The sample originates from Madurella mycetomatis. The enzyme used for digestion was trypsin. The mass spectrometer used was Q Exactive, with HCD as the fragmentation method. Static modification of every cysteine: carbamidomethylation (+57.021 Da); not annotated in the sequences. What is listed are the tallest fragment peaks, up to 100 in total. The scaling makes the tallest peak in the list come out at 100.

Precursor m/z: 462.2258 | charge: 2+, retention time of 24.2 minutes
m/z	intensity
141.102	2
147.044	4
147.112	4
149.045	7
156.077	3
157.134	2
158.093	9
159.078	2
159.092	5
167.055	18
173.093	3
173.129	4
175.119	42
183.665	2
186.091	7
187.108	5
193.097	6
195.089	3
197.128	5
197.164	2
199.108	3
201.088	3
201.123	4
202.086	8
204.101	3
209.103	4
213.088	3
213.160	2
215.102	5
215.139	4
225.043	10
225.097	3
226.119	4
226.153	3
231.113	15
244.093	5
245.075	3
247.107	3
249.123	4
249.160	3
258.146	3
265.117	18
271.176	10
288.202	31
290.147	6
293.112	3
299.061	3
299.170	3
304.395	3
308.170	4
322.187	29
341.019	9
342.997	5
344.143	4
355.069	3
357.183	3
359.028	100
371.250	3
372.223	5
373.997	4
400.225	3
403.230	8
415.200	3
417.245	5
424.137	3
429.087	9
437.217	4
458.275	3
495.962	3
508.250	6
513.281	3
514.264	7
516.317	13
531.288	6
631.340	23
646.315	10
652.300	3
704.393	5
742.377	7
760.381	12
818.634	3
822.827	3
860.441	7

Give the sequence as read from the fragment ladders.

The 2+ precursor at m/z 462.2258 corresponds to a neutral mass of 922.437 Da.

The y-ion series, read from the C-terminus, with a start of 19.018 (water plus a proton):
y1 175.119: +156.101 = R
y2 288.202: +113.083 = L/I
y3 417.245: +129.043 = E
y4 516.317: +99.072 = V
y5 631.340: +115.023 = D
y6 760.381: +129.041 = E
The gap from the last y ion to the whole peptide (MH+) is 163.06, which corresponds to Y

YEDVEIR matches; calculated mass 922.440 Da. Telling L from I takes more than these masses.

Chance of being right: 99%
Assigned peaks:
* 158.093 = y(1)-17
* 175.119 = y(1)
* 265.117 = a(2)
* 271.176 = y(2)-17
* 288.202 = y(2)
* 293.112 = b(2)
* 344.143 = internal EDV
* 417.245 = y(3)
* 516.317 = y(4)
* 631.340 = y(5)
* 742.377 = y(6)-18
* 760.381 = y(6)